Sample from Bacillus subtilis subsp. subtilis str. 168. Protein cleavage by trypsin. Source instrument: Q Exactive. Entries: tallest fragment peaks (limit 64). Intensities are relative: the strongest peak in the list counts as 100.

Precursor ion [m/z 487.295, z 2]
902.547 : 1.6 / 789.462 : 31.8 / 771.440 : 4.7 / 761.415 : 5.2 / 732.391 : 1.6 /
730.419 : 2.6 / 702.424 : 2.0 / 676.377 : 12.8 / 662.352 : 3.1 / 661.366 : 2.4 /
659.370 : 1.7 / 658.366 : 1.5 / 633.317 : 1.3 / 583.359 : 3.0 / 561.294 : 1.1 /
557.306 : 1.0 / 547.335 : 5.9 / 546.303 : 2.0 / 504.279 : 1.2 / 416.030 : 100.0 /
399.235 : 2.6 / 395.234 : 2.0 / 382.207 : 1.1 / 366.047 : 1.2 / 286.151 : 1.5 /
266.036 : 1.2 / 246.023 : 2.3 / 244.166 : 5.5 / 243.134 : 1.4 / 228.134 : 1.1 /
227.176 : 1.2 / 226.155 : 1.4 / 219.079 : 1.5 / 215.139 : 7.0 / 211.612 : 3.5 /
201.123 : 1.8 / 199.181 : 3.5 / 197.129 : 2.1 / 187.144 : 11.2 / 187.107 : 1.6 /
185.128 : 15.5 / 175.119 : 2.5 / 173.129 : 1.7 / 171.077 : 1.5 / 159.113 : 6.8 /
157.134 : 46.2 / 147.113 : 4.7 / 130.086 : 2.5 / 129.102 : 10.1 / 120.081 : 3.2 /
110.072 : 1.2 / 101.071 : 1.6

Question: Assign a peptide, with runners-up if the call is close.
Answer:
* ALLERFPK: 99%

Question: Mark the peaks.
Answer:
  120.081 Imm-F
  129.102 y1-H2O
  130.086 y1-NH3
  147.113 y1
  157.134 a2
  185.128 b2
  199.181 int LL-CO
  215.139 int LE-CO
  226.155 y2-H2O
  227.176 int LL
  243.134 int LE
  244.166 y2
  286.151 int ER
  395.234 y6++
  399.235 int LER
  546.303 int LERF
  547.335 y4
  583.359 b5
  658.366 y5-H2O
  676.377 y5
  730.419 b6
  789.462 y6
  902.547 y7